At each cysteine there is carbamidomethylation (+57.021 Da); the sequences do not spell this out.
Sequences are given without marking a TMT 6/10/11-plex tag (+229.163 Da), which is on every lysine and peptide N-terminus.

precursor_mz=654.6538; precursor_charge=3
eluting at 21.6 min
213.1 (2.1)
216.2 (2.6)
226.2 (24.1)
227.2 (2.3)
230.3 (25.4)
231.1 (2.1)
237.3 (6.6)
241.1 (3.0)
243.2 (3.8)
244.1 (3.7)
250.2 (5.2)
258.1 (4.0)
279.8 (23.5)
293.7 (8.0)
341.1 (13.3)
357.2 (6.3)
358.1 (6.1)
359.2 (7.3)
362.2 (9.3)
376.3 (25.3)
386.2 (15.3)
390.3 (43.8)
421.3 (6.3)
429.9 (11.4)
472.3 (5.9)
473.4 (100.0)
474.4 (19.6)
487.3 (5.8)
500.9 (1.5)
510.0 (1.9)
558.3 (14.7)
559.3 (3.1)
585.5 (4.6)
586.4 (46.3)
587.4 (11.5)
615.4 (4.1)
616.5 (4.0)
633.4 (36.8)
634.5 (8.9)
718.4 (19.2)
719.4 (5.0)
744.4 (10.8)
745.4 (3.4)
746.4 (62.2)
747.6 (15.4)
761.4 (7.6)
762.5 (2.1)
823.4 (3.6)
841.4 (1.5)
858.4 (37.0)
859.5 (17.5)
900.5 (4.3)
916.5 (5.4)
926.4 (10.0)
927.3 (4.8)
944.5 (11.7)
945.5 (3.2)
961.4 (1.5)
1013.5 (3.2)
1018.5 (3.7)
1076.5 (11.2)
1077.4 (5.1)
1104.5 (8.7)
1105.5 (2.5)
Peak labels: 376.3 = y1; 473.4 = y2; 237.3 = y2^2+; 633.4 = y3; 761.4 = y4; 858.4 = y5; 429.9 = y5^2+; 1018.5 = y6; 390.3 = b1; 487.3 = b2; 586.4 = b3; 293.7 = b3^2+; 746.4 = b4; 944.5 = b6; 1104.5 = b7; 615.4 = y3-18; 744.4 = y4-17; 926.4 = b6-18; 362.2 = a1; 558.3 = a3; 718.4 = a4; 474.4 = y2 isotope; 587.4 = b3 isotope; 634.5 = y3 isotope; 747.6 = b4 isotope; 762.5 = y4 isotope; 859.5 = y5 isotope; 927.3 = b6-18 isotope; 945.5 = b6 isotope; 1105.5 = b7 isotope
Putative peptide: CPVCPTCPQCPK, 99%
Mods: only the fixed ones
Molecular formula: C76[13C]8H138N20[15N]2O23S4
Monoisotopic mass: 1960.9397 Da
Precursor mass error: -0.1 ppm
Bonds covered: 10 of 11
Order not shown by the fragments: P5-T6

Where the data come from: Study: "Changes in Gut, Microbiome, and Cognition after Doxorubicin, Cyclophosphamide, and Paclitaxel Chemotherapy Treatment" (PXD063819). The sample originates from Mus musculus. Enzymatic digestion was performed using trypsin. Instrument for these spectra: Orbitrap Eclipse. Expect fragment mass errors of up to 0.5 m/z.